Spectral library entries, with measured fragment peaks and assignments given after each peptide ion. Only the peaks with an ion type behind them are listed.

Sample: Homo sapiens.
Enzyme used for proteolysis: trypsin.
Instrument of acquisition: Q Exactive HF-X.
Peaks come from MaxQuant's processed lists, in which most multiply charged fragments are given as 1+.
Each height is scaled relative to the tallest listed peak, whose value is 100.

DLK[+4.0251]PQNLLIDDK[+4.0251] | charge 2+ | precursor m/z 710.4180
201.1237 [10] = a(2)
226.1194 [5] = internal-PQ
227.1761 [2] = internal-LL
229.1194 [3] = b(2)
246.2121 [2] = internal-LK[+4.0251]
266.1655 [16] = y(2)
340.1612 [5] = internal-PQN
341.2177 [2] = internal-NLL
381.1926 [9] = y(3)
453.2474 [9] = internal-PQNL
494.2788 [6] = y(4)
566.3309 [11] = internal-PQNLL
607.3617 [5] = y(5)
679.4215 [5] = internal-PQNLLI
720.4471 [3] = y(6)
813.4775 [2] = b(7)
834.4918 [6] = y(7)
926.5574 [4] = b(8)
945.5212 [3] = y(8)-NH3
1041.5951 [4] = y(9)-H2O
1042.5817 [2] = y(9)-NH3
1059.5996 [100] = y(9)
1154.6816 [4] = b(10)
1191.7234 [16] = y(10)
Estimated probability: 99%

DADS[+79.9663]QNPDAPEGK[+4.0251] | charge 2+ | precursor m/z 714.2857
208.1602 [24] = y(2)
284.1267 [6] = internal-PDA
302.1001 [8] = b(3)
371.1197 [7] = b(4)-H3PO4
416.2456 [7] = y(4)-H2O
434.2567 [76] = y(4)
499.1821 [10] = b(5)-H3PO4
505.2940 [34] = y(5)
510.2208 [5] = internal-PDAPE
613.2258 [22] = b(6)-H3PO4
699.3669 [6] = y(7)-H2O
717.3752 [100] = y(7)
825.3022 [6] = b(8)-H3PO4
831.4218 [19] = y(8)
1143.5291 [6] = y(11)-H3PO4
Estimated probability: 99%

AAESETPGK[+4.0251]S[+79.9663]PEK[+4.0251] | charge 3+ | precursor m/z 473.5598
272.1248 [7] = b(3)
359.2238 [31] = y(3)-H2O
377.2350 [36] = y(3)
446.2548 [36] = y(4)-H3PO4
525.2894 [9] = y(10)-H3PO4++
635.3925 [7] = y(6)-H3PO4
732.4482 [96] = y(7)-H3PO4
812.4139 [7] = y(7)-H2O
830.4254 [100] = y(7)
833.4936 [11] = y(8)-H3PO4
931.4766 [15] = y(8)
1178.6115 [16] = y(11)-H3PO4
1276.5850 [10] = y(11)
Estimated probability: 95%